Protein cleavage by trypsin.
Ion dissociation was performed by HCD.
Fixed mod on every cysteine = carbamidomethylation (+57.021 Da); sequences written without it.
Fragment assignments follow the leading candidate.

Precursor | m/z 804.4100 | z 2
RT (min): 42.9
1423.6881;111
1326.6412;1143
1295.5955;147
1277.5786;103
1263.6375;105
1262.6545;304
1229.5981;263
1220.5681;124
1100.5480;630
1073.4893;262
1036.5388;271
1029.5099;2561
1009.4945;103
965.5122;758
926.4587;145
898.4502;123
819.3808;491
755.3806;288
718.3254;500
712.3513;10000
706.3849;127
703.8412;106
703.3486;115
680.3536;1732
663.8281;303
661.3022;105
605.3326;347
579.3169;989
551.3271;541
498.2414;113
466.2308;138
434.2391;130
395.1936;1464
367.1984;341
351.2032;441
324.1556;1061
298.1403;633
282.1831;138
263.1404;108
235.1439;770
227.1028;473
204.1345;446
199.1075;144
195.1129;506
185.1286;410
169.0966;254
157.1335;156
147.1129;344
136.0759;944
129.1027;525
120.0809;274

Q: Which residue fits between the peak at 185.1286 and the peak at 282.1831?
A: Gap 97.0545: proline (P), residue mass 97.0528.

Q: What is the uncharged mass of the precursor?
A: Taking the proton mass 1.00728 off the m/z and then multiplying by 2 gives 1606.805 Da.

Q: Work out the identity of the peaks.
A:
y1+ +K 147.1129
y2+ +G 204.1345
y3+ +F 351.2032
y4+ +M[Oxidation] 498.2414
y5+ +Y 661.3022
y6+ +G 718.3254
y7+ +T 819.3808
y9+ +PI 1029.5099
y10+ +A 1100.5480
y11+ +E 1229.5981
y12+ +P 1326.6412
y12++ 663.8281
y13+ +P 1423.6881
y13++ 712.3513
b2+ +IA 185.1286
b3+ +P 282.1831
b6+ +PEA 579.3169
y1-H2O+ 129.1027
y4-CH4SO+ 434.2391
y9-CH4SO+ 965.5122
y13-CH4SO++ 680.3536
y13-H2O++ 703.3486
y13-NH3++ 703.8412
a2+ 157.1335
internal AP 169.0966
internal PP 195.1129
internal PE-CO 199.1075
internal PE 227.1028
internal PEA 298.1403
internal PPE 324.1556
internal APPE 395.1936
internal PPEAPI 605.3326
imm F 120.0809
imm Y 136.0759

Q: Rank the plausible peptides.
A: IAPPEAPITGYM[Oxidation]FGK - very high

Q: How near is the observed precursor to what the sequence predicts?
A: The calculated value is m/z 804.4105, and the resulting error is -0.7 ppm.

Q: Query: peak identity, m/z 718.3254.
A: m/z 718.3254 = y6+; the last 6 residues (GYMFGK), charge 1+.

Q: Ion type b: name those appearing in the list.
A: b2, b3 and b6.